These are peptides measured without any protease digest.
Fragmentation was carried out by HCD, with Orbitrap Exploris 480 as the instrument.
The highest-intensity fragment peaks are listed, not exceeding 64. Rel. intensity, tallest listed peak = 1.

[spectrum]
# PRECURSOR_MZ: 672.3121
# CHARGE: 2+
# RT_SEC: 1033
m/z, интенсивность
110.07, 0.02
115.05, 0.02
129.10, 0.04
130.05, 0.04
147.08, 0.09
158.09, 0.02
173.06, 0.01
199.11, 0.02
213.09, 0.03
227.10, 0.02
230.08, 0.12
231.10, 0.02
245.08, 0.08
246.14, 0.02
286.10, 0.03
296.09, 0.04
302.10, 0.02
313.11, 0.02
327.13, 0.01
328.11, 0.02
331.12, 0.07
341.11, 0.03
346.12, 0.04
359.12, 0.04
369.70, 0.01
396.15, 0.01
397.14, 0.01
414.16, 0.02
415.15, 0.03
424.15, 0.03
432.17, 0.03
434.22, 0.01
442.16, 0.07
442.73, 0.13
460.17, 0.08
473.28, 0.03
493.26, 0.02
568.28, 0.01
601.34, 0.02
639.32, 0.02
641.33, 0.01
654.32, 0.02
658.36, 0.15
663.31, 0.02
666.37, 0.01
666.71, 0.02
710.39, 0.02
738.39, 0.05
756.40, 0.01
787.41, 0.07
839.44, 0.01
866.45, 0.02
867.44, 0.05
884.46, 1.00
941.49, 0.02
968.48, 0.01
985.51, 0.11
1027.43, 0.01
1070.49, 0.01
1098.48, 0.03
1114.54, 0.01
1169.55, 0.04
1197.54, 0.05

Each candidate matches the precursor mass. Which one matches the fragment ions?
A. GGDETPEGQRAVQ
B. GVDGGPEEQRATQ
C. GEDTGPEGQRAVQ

Answer A: GGDETPEGQRAVQ.

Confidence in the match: almost certain, 99%
Identified fragments: 115.05 (b(2)) | 130.05 (y(1)-NH3) | 147.08 (y(1)) | 173.06 (int. GD) | 199.11 (int. TP) | 227.10 (int. PE) | 230.08 (b(3)) | 245.08 (int. DE) | 246.14 (y(2)) | 302.10 (int. GDE) | 331.12 (a(4)) | 341.11 (b(4)-H2O) | 346.12 (int. DET) | 359.12 (b(4)) | 432.17 (a(5)) | 434.22 (y(8)-NH3 2+) | 442.16 (b(5)-H2O) | 442.73 (y(8) 2+) | 460.17 (b(5)) | 473.28 (y(4)) | 493.26 (y(9) 2+) | 568.28 (int. PEGQR) | 601.34 (y(5)) | 639.32 (int. PEGQRA) | 641.33 (y(6)-NH3) | 658.36 (y(6)) | 663.31 (precursor-H2O 2+) | 787.41 (y(7)) | 866.45 (y(8)-H2O) | 867.44 (y(8)-NH3) | 884.46 (y(8)) | 968.48 (y(9)-NH3) | 985.51 (y(9)) | 1027.43 (b(10)) | 1070.49 (a(11)) | 1098.48 (b(11)) | 1114.54 (y(10)) | 1169.55 (a(12)) | 1197.54 (b(12))